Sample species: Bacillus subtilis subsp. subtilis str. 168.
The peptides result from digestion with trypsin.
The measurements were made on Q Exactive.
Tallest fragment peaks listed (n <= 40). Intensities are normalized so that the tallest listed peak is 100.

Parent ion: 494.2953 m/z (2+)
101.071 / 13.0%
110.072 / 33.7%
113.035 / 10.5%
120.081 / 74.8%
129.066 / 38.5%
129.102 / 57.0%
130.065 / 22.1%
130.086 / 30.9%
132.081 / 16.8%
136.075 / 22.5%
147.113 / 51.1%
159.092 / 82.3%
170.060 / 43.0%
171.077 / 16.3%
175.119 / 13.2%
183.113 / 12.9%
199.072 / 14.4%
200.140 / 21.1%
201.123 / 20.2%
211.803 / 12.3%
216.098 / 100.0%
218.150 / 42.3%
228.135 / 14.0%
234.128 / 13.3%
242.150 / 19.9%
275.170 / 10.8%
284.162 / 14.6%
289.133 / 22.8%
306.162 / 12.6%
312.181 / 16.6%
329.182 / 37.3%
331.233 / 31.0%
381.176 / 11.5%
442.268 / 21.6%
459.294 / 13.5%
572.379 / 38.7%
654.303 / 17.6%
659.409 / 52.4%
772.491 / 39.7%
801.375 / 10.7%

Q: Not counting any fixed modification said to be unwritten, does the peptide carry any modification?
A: No, there is none to report.

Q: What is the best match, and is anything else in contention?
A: {"TNLSIQLAK": "very strong"}

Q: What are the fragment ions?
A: {"y1": 147.113, "y2": 218.150, "y3": 331.233, "y4": 459.294, "y5": 572.379, "y6": 659.409, "y7": 772.491, "b2": 216.098, "b3": 329.182, "y1-H2O": 129.102, "y1-NH3": 130.086, "y2-H2O": 200.140, "y2-NH3": 201.123, "y4-NH3": 442.268, "b2-NH3": 199.072, "internal NL": 228.135, "internal IQ": 242.150, "imm(Q)": 101.071}

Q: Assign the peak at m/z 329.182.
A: At m/z 329.182 the ion is b3, which denotes the first 3 residues (TNL), charge 1+.

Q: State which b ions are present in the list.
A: b2 and b3.

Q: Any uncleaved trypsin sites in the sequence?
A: It has none.

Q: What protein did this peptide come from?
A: tRNA dimethylallyltransferase (miaA, O31795), residues 20 to 28.